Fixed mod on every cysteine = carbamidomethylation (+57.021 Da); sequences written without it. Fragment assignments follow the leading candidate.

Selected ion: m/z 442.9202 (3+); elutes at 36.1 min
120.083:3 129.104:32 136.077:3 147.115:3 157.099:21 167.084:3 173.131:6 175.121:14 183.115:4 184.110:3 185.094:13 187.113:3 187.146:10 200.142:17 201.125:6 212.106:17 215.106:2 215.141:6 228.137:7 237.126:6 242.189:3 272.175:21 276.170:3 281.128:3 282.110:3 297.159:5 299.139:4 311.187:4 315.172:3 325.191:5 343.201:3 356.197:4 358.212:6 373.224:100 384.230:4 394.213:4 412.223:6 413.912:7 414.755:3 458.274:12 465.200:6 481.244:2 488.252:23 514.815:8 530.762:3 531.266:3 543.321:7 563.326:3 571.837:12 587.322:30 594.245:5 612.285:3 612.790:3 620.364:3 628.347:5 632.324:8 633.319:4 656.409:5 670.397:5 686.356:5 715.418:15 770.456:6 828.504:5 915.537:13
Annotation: 175.12 -> y1, 276.17 -> y2, 373.22 -> y3, 187.11 -> y3++, 488.25 -> y4, 587.32 -> y5, 715.42 -> y6, 358.21 -> y6++, 828.50 -> y7, 414.76 -> y7++, 915.54 -> y8, 458.27 -> y8++, 514.82 -> y9++, 571.84 -> y10++, 620.36 -> y11++, 413.91 -> y11+++, 185.09 -> b2, 299.14 -> b3, 412.22 -> b4, 356.20 -> y3-NH3, 563.33 -> y10-NH3++, 167.08 -> b2-H2O, 281.13 -> b3-H2O, 282.11 -> b3-NH3, 394.21 -> b4-H2O, 481.24 -> b5-H2O, 157.10 -> a2, 384.23 -> a4, 173.13 -> IS-CO internal, 183.12 -> IS-H2O internal, 184.11 -> PN-CO internal, 200.14 -> NI-CO internal, 201.13 -> IS internal, 212.11 -> PN internal, 215.11 -> VD internal, 228.14 -> NI internal, 242.19 -> LK internal, 297.16 -> NIS-H2O internal, 315.17 -> NIS internal, 325.19 -> PNI internal, 343.20 -> KVD internal
Best candidate: SPNISLKVDPTR [99%]
Theoretical neutral mass: 1325.7303 Da | Error: +6.4 ppm | Taxon: Homo sapiens | Measured neutral mass: 1325.739 Da | Order not fixed by the main ion series: none

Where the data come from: The sample material stems from Homo sapiens. The digestion used trypsin. Which fragmentation method? HCD.